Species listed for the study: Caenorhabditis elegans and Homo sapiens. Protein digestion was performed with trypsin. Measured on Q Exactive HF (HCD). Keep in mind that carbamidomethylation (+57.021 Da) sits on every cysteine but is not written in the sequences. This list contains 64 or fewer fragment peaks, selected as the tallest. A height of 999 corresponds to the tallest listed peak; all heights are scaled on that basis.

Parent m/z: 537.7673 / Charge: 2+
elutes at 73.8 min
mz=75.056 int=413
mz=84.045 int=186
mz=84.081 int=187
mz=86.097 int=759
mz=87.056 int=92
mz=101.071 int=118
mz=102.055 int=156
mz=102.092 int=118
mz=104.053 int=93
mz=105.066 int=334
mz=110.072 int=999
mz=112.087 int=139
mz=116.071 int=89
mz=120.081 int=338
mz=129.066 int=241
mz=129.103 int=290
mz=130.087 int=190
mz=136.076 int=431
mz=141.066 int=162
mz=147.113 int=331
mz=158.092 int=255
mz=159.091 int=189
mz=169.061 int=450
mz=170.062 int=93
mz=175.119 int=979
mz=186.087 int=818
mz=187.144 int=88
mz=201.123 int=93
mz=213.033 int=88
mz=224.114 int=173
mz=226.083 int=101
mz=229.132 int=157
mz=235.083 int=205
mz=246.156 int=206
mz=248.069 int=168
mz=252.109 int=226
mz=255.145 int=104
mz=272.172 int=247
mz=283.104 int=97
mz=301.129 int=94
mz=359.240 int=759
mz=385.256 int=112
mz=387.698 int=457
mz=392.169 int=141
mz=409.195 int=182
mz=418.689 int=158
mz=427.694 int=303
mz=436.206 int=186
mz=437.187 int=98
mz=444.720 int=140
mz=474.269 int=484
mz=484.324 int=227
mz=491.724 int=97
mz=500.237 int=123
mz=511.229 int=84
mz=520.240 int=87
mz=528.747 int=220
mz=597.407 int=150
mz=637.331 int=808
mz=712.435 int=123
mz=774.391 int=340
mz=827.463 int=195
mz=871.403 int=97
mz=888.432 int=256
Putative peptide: SCDDIVIPR (prob. 99%)
PTMs: only the fixed ones | Error: +2.3 ppm | Intensity explained: 21% | Protein match: Major facilitator superfamily domain-containing protein 12 (mfsd-12, Q19498) | Residues: 15-23 | Organism: Caenorhabditis elegans | Stretches of unproven order: S1-C2
Interpreted peaks: y1 at 175.12; y2 at 272.17; y3 at 385.26; y4 at 484.32; y5 at 597.41; y6 at 712.44; y7 at 827.46; b2 at 248.07; y1-NH3 at 158.09; y2-NH3 at 255.15; imm L/I at 86.10; imm R-NH3 at 112.09